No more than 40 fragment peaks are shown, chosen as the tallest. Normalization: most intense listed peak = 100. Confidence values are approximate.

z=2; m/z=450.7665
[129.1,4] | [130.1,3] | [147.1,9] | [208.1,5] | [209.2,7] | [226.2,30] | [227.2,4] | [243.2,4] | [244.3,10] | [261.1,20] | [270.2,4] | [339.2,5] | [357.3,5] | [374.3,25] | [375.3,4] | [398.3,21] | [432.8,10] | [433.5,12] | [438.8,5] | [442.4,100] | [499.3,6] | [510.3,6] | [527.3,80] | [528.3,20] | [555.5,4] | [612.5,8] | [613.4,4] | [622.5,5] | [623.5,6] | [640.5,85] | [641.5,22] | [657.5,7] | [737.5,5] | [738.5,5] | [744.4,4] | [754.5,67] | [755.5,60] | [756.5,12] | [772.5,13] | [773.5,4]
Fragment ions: [(147.1, "y1 +K"), (261.1, "y2 +N"), (374.3, "y3 +L"), (744.4, "y6 +IQE"), (270.2, "b2 +RI"), (398.3, "b3 +Q"), (527.3, "b4 +E"), (640.5, "b5 +L"), (754.5, "b6 +N"), (244.3, "y2-NH3"), (357.3, "y3-NH3"), (510.3, "b4-NH3"), (622.5, "b5-H2O"), (623.5, "b5-NH3"), (737.5, "b6-NH3"), (499.3, "a4"), (612.5, "a5"), (375.3, "y3 isotope"), (528.3, "b4 isotope"), (641.5, "b5 isotope")]
ID: RIQELNK (strong, 95%); or IRQELNK (very weak, 5%)
Formula: C38H69N13O12 | Calculated mass: 899.5189 Da | Error: -0.5 ppm | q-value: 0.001 | Precursor neutral mass: 899.518 Da | Order taken from the database: none

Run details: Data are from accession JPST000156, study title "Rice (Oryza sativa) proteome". Sample: Oryza sativa. Sample conditions: material: undifferentiated cultured cells; extract: tryptic digest. Protease used: trypsin. Acquisition was done on LTQ Orbitrap. Expect fragment mass errors of up to 0.5 m/z.